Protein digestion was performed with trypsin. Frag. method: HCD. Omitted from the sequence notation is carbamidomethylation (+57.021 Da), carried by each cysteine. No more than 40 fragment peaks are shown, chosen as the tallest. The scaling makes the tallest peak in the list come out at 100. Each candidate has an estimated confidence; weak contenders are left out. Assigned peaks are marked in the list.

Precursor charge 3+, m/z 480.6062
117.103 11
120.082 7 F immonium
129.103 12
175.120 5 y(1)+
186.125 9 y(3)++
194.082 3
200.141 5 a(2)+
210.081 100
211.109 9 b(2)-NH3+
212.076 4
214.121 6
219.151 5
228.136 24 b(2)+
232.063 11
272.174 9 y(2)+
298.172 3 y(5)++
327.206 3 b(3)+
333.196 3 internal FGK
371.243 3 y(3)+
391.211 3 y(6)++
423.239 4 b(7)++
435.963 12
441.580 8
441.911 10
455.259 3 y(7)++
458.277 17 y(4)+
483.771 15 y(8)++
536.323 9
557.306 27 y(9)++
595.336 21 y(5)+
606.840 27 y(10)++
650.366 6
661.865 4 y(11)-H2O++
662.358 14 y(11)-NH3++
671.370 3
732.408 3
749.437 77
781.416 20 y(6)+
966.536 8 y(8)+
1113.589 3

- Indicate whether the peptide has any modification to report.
  Nope.

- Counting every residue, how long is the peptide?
  Residues: 12.

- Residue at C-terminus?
  Arginine [R].

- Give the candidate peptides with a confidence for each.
  VQVFGKWHSVPR [99%]

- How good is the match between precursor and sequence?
  Computed m/z 480.6017, giving +9.3 ppm error.

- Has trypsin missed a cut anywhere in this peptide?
  1, located after K6.

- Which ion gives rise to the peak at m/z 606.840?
  For m/z 606.840, the assignment is y(10)++: the last 10 residues (VFGKWHSVPR), charge 2+.

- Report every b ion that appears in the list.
  b2, b3 and b7.